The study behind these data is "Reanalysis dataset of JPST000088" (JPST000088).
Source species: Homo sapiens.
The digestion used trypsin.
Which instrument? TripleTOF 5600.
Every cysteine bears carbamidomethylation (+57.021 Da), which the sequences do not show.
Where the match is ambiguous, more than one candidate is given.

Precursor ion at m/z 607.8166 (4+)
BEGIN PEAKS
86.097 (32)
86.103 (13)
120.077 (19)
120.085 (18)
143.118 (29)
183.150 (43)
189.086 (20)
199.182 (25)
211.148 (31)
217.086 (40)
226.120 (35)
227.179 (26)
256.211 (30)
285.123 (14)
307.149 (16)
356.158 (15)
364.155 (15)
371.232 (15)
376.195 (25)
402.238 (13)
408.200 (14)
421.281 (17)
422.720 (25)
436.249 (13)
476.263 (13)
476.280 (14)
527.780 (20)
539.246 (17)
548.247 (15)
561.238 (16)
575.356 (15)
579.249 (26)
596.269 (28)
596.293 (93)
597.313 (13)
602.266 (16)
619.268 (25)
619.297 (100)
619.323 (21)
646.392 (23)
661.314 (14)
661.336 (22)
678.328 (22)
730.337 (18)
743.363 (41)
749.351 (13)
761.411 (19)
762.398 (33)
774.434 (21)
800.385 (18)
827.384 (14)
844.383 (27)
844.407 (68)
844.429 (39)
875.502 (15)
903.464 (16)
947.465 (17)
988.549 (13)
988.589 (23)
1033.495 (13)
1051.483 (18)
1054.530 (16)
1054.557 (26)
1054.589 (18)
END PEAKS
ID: SEFSQVASNTIPLPLPQPNTCK
How sure: very likely, 90%
Next best: none
PTMs: only the fixed ones
Formula: C106H170N28O35S
Monoisotopic mass: 2427.2104 Da
Matched intensity: 32%
Cleavages seen: 11 of 21
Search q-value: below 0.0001
Protein: Fibulin-2 (FBLN2, P98095)
Protein positions: 663-684
Protein's organism: Homo sapiens
Order not shown by the fragments: S1-E2, S4-Q5, S8-T10, I11-L13, P14-L15, P16-Q17, P18-N19, C21-K22
Identified fragments: y5 (619.297), y7 (844.407), b2 (217.086), imm(L/I) (86.097), b5 (579.249), b6 (678.328), y9++ (527.780), a2 (189.086), imm(F) (120.085), y6-NH3 (730.337), b10 (1051.483), y5-NH3 (602.266), y2 (307.149), y9 (1054.530), b5-H2O (561.238), b3 (364.155), y3 (408.200), y7-NH3 (827.384), b7 (749.351)